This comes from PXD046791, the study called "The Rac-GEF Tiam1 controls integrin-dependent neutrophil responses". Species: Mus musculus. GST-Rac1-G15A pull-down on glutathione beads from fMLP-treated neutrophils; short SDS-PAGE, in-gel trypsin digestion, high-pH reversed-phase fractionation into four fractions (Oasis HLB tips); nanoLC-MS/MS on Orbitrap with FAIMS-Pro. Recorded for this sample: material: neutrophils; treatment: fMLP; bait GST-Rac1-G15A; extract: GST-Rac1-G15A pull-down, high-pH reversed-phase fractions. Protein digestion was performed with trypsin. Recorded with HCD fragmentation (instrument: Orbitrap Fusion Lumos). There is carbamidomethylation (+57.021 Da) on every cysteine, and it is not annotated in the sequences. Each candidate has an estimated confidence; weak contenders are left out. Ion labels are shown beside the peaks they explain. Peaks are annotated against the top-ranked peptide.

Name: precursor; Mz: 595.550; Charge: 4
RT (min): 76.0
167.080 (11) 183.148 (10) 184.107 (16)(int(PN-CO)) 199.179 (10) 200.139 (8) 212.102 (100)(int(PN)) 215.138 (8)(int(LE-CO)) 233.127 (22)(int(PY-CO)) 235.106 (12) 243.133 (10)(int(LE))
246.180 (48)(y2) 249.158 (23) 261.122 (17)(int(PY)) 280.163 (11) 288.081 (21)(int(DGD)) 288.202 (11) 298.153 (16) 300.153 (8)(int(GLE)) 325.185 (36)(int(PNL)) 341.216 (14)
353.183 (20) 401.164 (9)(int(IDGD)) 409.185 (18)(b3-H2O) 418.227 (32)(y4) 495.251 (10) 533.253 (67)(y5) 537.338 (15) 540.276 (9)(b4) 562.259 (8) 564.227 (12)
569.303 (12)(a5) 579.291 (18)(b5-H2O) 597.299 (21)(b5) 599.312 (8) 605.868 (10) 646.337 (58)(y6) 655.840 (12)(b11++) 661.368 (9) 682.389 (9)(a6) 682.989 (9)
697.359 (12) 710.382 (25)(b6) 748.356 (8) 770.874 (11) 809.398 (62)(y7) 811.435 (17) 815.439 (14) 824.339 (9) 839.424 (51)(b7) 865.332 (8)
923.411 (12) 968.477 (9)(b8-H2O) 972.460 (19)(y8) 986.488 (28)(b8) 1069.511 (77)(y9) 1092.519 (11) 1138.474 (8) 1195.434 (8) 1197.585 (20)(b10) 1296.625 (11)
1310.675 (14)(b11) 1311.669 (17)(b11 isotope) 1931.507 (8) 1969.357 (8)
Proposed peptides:
1) KFELGLEFPNLPYYIDGDVK plus a sodium ion in place of a proton (+21.982 Da), site not determined (high, 90%)
From protein: Glutathione S-transferase class-mu 26 kDa isozyme (P08515)